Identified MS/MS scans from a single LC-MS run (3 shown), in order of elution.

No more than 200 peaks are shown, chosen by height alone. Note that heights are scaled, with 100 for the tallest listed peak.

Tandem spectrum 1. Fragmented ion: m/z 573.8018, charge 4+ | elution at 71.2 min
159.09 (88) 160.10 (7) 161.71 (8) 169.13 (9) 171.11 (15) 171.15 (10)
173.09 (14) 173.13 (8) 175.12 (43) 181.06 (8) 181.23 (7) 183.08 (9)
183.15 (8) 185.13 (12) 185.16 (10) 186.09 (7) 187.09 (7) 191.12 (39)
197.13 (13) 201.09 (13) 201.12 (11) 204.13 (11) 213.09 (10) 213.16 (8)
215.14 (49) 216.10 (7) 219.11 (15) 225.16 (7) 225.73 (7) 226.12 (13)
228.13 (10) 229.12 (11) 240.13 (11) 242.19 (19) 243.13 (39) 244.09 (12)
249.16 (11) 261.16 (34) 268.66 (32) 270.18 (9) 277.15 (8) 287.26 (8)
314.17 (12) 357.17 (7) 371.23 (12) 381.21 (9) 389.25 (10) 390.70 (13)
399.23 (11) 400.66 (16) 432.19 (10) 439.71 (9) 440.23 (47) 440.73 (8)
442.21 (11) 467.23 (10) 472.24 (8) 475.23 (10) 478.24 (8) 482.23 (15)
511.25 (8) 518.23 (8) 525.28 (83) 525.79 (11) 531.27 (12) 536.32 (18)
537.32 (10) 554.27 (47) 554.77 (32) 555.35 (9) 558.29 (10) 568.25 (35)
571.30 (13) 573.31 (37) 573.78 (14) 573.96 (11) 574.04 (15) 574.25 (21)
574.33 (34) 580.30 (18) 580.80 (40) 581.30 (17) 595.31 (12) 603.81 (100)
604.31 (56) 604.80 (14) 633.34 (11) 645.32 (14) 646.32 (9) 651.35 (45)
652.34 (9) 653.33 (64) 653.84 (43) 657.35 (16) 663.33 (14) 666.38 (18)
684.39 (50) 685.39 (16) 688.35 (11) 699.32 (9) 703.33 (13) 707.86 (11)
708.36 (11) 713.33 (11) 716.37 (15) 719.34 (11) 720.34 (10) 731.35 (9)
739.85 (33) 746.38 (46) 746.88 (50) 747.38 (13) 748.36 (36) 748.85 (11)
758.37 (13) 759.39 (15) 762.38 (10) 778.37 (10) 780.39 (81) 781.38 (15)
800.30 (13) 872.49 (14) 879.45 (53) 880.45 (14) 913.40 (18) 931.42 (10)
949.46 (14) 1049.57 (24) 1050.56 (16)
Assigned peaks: 261.16 [y2+], 389.25 [y3+], 536.32 [y4+], 268.66 [y4++], 651.35 [y5+], 780.39 [y6+], 390.70 [y6++], 879.45 [y7+], 440.23 [y7++], 1049.57 [y9+], 525.28 [y9++], 748.36 [y13++], 242.19 [b2+], 555.35 [b5+], 684.39 [b6+], 558.29 [b10++], 633.34 [y5-H2O+], 762.38 [y6-H2O+], 580.30 [y10-H2O++], 580.80 [y10-NH3++], 716.37 [y13-CH4SO++], 739.85 [y13-NH3++], 225.16 [b2-NH3+], 169.13 [b3-H2O++], 666.38 [b6-H2O+], 270.18 [int. GLV], 314.17 [int. LEA], 371.23 [int. KLE], 399.23 [int. GLVE], 432.19 [int. LGNM(+15.99)], 440.73 [y7++ iso1], 525.79 [y9++ iso1], 537.32 [y4+ iso1], 685.39 [b6+ iso1], 880.45 [y7+ iso1]
Assignment: LKLEAELGNM(+15.99)QGLVEDFKNK (99%)
Explained intensity: 33%; Backbone bonds with an ion: 12 of 19; Observed mass: 2291.178 Da

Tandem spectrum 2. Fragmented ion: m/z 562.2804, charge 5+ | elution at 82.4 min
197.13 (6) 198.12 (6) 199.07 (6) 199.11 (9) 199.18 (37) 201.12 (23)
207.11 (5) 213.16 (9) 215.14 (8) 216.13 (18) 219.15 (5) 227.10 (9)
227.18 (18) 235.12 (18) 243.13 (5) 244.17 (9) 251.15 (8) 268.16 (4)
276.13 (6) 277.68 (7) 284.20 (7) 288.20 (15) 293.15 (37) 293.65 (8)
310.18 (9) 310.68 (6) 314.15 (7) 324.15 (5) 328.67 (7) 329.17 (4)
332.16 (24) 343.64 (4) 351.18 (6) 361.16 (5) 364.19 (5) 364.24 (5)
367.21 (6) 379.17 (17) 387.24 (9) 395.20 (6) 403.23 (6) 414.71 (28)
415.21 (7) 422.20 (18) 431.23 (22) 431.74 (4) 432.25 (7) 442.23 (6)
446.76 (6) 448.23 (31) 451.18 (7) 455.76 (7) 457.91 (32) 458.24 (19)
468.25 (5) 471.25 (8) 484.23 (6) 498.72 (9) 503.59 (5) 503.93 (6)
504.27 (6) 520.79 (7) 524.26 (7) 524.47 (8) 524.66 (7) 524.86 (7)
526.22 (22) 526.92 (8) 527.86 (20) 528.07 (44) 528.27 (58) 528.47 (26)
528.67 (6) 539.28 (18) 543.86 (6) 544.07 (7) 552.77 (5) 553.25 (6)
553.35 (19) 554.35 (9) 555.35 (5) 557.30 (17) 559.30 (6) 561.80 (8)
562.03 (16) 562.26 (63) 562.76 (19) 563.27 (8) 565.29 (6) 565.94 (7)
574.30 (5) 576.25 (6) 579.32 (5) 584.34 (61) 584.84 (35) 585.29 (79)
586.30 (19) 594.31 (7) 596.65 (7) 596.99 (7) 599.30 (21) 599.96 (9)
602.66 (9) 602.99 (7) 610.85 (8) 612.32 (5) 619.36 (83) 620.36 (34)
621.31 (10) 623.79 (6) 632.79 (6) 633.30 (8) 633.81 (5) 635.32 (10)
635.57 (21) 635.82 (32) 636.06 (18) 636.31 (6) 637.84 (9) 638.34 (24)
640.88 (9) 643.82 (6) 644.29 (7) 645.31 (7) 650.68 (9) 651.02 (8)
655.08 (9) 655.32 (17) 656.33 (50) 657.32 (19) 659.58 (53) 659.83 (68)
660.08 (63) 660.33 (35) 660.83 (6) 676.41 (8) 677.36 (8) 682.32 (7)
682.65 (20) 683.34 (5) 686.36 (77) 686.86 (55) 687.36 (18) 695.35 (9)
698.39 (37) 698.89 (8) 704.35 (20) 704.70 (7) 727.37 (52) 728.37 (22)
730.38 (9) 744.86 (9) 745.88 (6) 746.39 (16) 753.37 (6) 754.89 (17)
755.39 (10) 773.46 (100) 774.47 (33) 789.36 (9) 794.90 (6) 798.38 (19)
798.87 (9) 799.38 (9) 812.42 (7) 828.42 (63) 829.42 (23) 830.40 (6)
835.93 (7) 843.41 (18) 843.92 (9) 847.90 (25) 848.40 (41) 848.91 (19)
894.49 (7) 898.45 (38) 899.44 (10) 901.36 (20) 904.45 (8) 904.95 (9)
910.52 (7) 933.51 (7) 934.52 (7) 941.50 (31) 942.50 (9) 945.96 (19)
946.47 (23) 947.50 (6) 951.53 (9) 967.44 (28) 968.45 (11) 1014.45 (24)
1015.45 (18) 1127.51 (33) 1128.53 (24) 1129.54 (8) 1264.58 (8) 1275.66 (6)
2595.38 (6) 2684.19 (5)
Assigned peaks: 288.20 [y2+], 448.23 [y3+], 585.29 [y4+], 293.15 [y4++], 656.33 [y5+], 328.67 [y5++], 727.37 [y6+], 364.19 [y6++], 828.42 [y7+], 414.71 [y7++], 941.50 [y8+], 471.25 [y8++], 520.79 [y9++], 594.31 [y10++], 637.84 [y11++], 686.36 [y12++], 457.91 [y12+++], 754.89 [y13++], 503.59 [y13+++], 650.68 [y18+++], 527.86 [y24^5], 677.36 [y12-H2O++], 745.88 [y13-H2O++], 314.15 [int. PSF-H2O], 332.16 [int. PSF], 364.24 [int. LIH], 379.17 [int. PGSH], 431.23 [int. PSFV], 293.65 [y4++ iso1], 329.17 [y5++ iso1], 415.21 [y7++ iso1], 458.24 [y12+++ iso1], 503.93 [y13+++ iso1], 504.27 [y13+++ iso2], 528.07 [y24^5 iso1], 528.27 [y24^5 iso2], 528.47 [y24^5 iso3], 638.34 [y11++ iso1], 651.02 [y18+++ iso1], 686.86 [y12++ iso1], 728.37 [y6+ iso1], 746.39 [y13-H2O++ iso1], 755.39 [y13++ iso1], 829.42 [y7+ iso1], 942.50 [y8+ iso1]
Assignment: GNPGSHFC(+57.02)GGTLIHPSFVLTAAHC(+57.02)LR as its M+1 isotope (90%)
Explained intensity: 32%; Backbone bonds with an ion: 14 of 25; Observed mass: 2806.366 Da (M+1 peak)

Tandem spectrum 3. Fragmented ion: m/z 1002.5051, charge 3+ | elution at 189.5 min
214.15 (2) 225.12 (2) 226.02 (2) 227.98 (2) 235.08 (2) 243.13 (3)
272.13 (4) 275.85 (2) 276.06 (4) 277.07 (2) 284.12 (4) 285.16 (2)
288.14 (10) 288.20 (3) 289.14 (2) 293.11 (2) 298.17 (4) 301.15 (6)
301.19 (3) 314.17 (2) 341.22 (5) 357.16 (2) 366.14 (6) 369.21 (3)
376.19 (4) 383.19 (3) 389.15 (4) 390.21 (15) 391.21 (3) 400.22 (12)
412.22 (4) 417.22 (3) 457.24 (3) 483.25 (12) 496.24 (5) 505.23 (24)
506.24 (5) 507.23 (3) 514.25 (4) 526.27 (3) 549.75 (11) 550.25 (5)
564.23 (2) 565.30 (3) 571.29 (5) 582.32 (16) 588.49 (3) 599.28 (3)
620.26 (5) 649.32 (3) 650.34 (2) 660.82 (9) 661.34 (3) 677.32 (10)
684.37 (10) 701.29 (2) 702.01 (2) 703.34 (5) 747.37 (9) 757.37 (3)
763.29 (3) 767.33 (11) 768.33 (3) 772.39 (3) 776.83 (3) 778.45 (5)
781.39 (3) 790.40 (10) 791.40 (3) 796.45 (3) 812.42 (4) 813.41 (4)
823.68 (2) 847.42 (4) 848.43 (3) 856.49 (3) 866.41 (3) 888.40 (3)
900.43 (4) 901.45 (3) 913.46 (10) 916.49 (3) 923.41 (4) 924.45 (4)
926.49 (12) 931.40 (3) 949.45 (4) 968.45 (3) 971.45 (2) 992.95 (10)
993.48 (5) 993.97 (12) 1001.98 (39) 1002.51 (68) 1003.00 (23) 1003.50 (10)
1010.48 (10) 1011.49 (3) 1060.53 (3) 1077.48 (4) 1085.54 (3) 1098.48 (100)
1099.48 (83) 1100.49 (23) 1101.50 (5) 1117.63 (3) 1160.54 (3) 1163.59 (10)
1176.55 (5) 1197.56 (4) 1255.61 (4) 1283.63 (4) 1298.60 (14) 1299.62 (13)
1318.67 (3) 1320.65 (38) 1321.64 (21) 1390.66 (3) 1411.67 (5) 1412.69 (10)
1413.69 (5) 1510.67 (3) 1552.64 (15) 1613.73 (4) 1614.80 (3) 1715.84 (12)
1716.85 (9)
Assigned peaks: 390.21 [y3+], 505.23 [y4+], 620.26 [y5+], 767.33 [y6+], 1098.48 [y9+], 549.75 [y9++], 1197.56 [y10+], 599.28 [y10++], 1298.60 [y11+], 1411.67 [y12+], 747.37 [y13-NH3++], 284.12 [b3-H2O+], 1002.51 [prec+++], 298.17 [int. TVP], 369.21 [int. TVPA], 506.24 [y4+ iso1], 550.25 [y9++ iso1], 768.33 [y6+ iso1], 1099.48 [y9+ iso1], 1100.49 [y9+ iso2], 1101.50 [y9+ iso3]
Assignment: ETAEAYLGQPVKHAVITVPAYFN(+0.98)DSQR (90%)
Explained intensity: 40%; Backbone bonds with an ion: 8 of 26; Observed mass: 3004.493 Da

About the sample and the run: Sample from Homo sapiens. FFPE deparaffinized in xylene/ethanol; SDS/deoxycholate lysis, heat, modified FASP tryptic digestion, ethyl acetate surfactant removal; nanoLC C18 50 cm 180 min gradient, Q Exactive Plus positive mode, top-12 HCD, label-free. Experimental condition: material: colon mucosal biopsy (sigmoid colon); clinical group: healthy; treatment: snap frozen; time: 0 min before stabilization; method: label-free nanoLC-MS/MS, Q Exactive Plus, positive HCD. The protease here was trypsin. Fragmentation method: HCD.